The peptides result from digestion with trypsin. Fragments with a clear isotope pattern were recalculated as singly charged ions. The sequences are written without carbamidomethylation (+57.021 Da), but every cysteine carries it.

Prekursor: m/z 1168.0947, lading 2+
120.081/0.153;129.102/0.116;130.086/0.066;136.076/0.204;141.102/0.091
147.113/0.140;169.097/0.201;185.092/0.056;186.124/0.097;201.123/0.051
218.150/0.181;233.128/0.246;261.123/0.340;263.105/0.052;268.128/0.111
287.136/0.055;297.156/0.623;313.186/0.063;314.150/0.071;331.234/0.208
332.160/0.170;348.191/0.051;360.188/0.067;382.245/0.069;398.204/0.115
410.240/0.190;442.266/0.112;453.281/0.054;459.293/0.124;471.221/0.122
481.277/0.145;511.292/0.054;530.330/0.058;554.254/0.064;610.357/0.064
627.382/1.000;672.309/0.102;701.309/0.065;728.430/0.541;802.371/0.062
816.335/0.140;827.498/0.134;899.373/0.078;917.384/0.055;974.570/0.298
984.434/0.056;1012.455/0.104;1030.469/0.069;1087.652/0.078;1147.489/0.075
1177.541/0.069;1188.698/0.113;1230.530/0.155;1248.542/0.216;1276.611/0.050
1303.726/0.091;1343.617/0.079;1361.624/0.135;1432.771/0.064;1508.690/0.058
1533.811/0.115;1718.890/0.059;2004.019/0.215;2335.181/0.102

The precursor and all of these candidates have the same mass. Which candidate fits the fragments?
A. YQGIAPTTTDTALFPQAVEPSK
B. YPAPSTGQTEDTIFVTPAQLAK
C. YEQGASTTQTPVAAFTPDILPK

Answer: B

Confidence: 98%
Ions assigned:
| m/z | ion |
|---|---|
| 147.113 | y1+ |
| 218.150 | y2+ |
| 331.234 | y3+ |
| 459.293 | y4+ |
| 530.330 | y5+ |
| 627.382 | y6+ |
| 728.430 | y7+ |
| 827.498 | y8+ |
| 974.570 | y9+ |
| 1087.652 | y10+ |
| 1188.698 | y11+ |
| 1303.726 | y12+ |
| 1432.771 | y13+ |
| 1533.811 | y14+ |
| 1718.890 | y16+ |
| 2004.019 | y19+ |
| 261.123 | b2+ |
| 332.160 | b3+ |
| 802.371 | b8+ |
| 1147.489 | b11+ |
| 1248.542 | b12+ |
| 1361.624 | b13+ |
| 1508.690 | b14+ |
| 129.102 | y1-H2O+ |
| 130.086 | y1-NH3+ |
| 201.123 | y2-NH3+ |
| 442.266 | y4-NH3+ |
| 610.357 | y6-NH3+ |
| 314.150 | b3-H2O+ |
| 1230.530 | b12-H2O+ |
| 1343.617 | b13-H2O+ |
| 233.128 | a2+ |
| 2335.181 | p+ |
| 141.102 | int. PA-CO |
| 169.097 | int. PA |
| 185.092 | int. PS |
| 287.136 | int. TGQ |
| 297.156 | int. PAQ |
| 313.186 | int. AQL |
| 348.191 | int. FVT |
| 398.204 | int. TPAQ |
| 410.240 | int. PAQL |
| 471.221 | int. PSTGQ |
| 481.277 | int. PAQLA |
| 120.081 | imm. F |
| 136.076 | imm. Y |